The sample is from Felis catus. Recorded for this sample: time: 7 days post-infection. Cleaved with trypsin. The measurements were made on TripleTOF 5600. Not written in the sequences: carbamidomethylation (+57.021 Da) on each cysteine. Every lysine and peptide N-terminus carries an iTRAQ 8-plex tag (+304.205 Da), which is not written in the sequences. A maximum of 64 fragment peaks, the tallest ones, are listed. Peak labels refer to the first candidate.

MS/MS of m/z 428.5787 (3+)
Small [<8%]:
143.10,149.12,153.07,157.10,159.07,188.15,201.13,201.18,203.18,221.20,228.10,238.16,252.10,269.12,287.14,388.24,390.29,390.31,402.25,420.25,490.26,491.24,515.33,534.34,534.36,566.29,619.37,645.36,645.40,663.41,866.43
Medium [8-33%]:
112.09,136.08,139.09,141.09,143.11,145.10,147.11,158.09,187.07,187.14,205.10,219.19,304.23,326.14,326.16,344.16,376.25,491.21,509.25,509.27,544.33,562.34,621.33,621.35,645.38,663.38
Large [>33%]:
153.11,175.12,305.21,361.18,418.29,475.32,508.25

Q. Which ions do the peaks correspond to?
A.
- imm R-NH3, 112.09
- y_1-NH3, 158.09
- internal-GE-CO, 159.07
- y_1, 175.12
- internal-GE, 187.07
- internal-FG, 205.10
- y_2-NH3, 287.14
- whole tag, 305.21
- y_3-NH3, 344.16
- y_3, 361.18
- b_1, 418.29
- b_2, 475.32
- y_4-NH3, 491.21
- y_4, 508.25
- a_3, 534.36
- b_3-H2O, 544.33
- b_3, 562.34
- y_5, 621.33
- b_4-H2O, 645.38
- b_4, 663.38
- y_8, 866.43

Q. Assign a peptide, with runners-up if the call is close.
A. IGSTIFGER
How sure: 99%
Other possibilities: none close